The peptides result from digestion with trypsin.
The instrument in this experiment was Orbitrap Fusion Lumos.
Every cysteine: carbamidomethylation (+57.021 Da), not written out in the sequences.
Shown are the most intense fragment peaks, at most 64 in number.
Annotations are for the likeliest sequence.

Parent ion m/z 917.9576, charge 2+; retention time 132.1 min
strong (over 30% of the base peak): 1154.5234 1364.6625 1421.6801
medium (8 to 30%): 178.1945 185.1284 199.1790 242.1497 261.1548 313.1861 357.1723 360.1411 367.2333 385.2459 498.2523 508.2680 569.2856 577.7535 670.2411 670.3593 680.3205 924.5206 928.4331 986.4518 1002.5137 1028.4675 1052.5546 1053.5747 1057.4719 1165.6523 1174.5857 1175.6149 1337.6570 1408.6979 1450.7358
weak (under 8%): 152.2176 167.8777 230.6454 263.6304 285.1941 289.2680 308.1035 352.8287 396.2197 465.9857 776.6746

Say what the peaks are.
{"y3": 508.2680, "y5": 680.3205, "y7": 928.4331, "y8": 1057.4719, "y9": 1154.5234, "y11": 1364.6625, "y12": 1421.6801, "b2": 185.1284, "b4-H2O": 396.2197}

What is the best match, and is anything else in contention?
IATQGPLPETFGDFWR
ID confidence: secure, 99%
Alternatives: none found

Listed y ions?
y3, y5, y7, y8, y9, y11 and y12.

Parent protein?
Receptor-type tyrosine-protein phosphatase S (PTPRS, Q13332), residues 1462 to 1477.